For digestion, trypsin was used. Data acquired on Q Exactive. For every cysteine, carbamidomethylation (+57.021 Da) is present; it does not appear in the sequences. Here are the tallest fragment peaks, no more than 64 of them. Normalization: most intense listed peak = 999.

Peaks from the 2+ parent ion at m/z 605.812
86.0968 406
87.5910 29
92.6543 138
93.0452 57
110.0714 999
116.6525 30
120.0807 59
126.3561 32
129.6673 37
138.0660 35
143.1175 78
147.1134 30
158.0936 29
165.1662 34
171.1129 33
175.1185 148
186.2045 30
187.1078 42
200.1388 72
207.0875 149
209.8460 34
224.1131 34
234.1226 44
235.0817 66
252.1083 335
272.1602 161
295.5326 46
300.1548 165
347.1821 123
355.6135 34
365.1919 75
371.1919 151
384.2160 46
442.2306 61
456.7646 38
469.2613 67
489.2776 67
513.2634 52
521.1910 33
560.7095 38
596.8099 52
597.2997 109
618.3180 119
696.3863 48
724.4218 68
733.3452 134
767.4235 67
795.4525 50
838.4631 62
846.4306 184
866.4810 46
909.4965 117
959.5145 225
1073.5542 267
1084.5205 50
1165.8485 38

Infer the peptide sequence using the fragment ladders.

The neutral mass is 1209.609 Da for the 2+ precursor at m/z 605.812.

y ladder, starting at 19.018 for water plus a proton, read from the C-terminus:
y1 175.1185: +156.1007 = R
y 489.2776: +314.1591 = a gap consistent with K + W
y 618.3180: +129.0404 = E
y 733.3452: +115.0272 = D
y 846.4306: +113.0854 = L/I
y 959.5145: +113.0839 = L/I
y 1073.5542: +114.0397 = N
The last y ion falls 137.06 short of MH+, which corresponds to H

Reading the b ions from the N-terminus, with a proton (1.007) as the start:
b2 252.1083: +251.1010 = a gap consistent with H + N
b3 365.1919: +113.0836 = L/I

From these steps alone: HNLLDE(314.1591 Da)R. Leu and Ile weigh the same, so both are written L.

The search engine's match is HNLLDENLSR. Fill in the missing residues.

- NLS: calculated 314.159, observed 314.1591
Whole peptide: calculated 1209.610 Da, measured 1209.609.

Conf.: very strong, 99%
Peak identities: 86.0968 imm. L/I, 110.0714 imm. H, 158.0936 y1-NH3, 175.1185 y1, 224.1131 a2, 235.0817 b2-NH3, 252.1083 b2, 347.1821 b3-H2O, 365.1919 b3, 489.2776 y4, 596.8099 parent-H2O^2+, 597.2997 parent-NH3^2+, 618.3180 y5, 733.3452 y6, 846.4306 y7, 959.5145 y8, 1073.5542 y9